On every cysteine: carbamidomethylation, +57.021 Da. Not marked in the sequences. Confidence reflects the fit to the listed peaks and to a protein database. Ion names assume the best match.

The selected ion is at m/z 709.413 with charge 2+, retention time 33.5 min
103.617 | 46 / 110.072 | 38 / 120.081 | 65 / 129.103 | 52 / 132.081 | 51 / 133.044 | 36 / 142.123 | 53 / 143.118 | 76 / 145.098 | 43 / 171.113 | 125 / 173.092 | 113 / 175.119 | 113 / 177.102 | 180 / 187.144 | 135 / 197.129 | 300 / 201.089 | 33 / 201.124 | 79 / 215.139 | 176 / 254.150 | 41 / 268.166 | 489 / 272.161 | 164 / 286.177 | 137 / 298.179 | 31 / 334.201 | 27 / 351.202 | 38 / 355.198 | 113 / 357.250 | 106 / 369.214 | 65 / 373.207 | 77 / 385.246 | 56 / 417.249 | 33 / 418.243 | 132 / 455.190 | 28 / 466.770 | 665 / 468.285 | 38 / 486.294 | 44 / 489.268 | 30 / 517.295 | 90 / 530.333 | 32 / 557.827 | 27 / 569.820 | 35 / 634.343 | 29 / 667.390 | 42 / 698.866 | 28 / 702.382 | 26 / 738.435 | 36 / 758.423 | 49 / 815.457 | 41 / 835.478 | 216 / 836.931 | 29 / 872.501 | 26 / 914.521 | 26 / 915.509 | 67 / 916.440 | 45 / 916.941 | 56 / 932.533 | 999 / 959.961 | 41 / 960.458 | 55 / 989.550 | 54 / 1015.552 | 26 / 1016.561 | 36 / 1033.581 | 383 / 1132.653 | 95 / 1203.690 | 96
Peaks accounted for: [(175.119, "y1"), (417.249, "y3"), (530.333, "y4"), (667.390, "y5"), (738.435, "y6"), (835.478, "y7"), (418.243, "y7++"), (932.533, "y8"), (466.770, "y8++"), (1033.581, "y9"), (517.295, "y9++"), (1132.653, "y10"), (1203.690, "y11"), (215.139, "b2"), (286.177, "b3"), (385.246, "b4"), (486.294, "b5"), (914.521, "y8-H2O"), (915.509, "y8-NH3"), (1016.561, "y9-NH3"), (197.129, "b2-H2O"), (268.166, "b3-H2O"), (468.285, "b5-H2O"), (187.144, "a2"), (357.250, "a4"), (143.118, "int AV-CO"), (145.098, "int TA-CO"), (171.113, "int AV"), (173.092, "int TA"), (201.124, "int VT"), (254.150, "int TAV-H2O"), (272.161, "int TAV"), (298.179, "int VTP"), (369.214, "int AVTP"), (373.207, "int TAVT"), (110.072, "imm H")]
Hits:
1) ITAVTPPAHLIER (prob. 99%)
PTMs: none | Matched intensity: 80% | Cleavages seen: 10 of 12 | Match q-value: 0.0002

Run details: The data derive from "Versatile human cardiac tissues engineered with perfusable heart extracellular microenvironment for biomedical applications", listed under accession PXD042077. Sample origin: Sus scrofa domesticus. Sample details: material: decellularized heart extracellular matrix hydrogel. Proteolysis was carried out with trypsin. Mass spectrometer Q Exactive HF, fragmentation HCD.